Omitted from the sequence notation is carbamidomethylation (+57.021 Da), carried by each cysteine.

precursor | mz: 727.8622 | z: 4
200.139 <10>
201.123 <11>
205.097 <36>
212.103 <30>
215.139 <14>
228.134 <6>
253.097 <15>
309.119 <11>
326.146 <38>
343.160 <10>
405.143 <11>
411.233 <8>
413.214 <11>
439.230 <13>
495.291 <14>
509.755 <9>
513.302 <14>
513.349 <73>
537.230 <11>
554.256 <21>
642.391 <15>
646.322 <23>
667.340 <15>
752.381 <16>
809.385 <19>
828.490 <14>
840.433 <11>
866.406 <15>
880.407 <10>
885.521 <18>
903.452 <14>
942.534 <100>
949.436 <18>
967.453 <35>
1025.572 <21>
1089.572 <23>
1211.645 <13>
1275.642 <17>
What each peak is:
513.35,y4
642.39,y5 +E
828.49,y7 +VS
885.52,y8 +G
942.53,y9 +G
1089.57,y10 +M[Oxidation]
1275.64,y11 +W
752.38,y13(2+) +DI
646.32,b5
809.39,b6 +Y
866.41,b7 +G
967.45,b8 +T
200.14,y3-17(2+)
1025.57,y10-64
1211.65,y11-64
903.45,b8-64
949.44,b8-18
212.10,PN internal
228.13,NI internal
326.15,PNN internal
343.16,NID internal
405.14,M[Oxidation]EQ internal
439.23,PNNI internal
554.26,PNNID internal
667.34,PNNIDI internal
ID: KLM[Oxidation]EQYGTPNNIDIWM[Oxidation]GGVSEPLKR (confident)
Calculated mass: 2907.4259 Da
Explained intensity: 77%
Backbone bonds with an ion: 12 of 24
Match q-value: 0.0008
Source protein: Myeloperoxidase (MPO, P05164)
Location: 629-653
Measured neutral mass: 2907.420 Da
Order not fixed by the main ion series: K1-Q5, P9-I12, D13-I14, V19-S20, P22-R25

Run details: The sample was prepared from Homo sapiens. Conditions of this sample: material: neutrophil extracellular trap proteins (nuclease-released); treatment: A23187 (calcium ionophore); dose: 3.8 µM; time: 4 h stimulation; medium: RPMI 1640 with 2% human AB serum. The protease here was trypsin. Measurements were performed with Q Exactive as the instrument.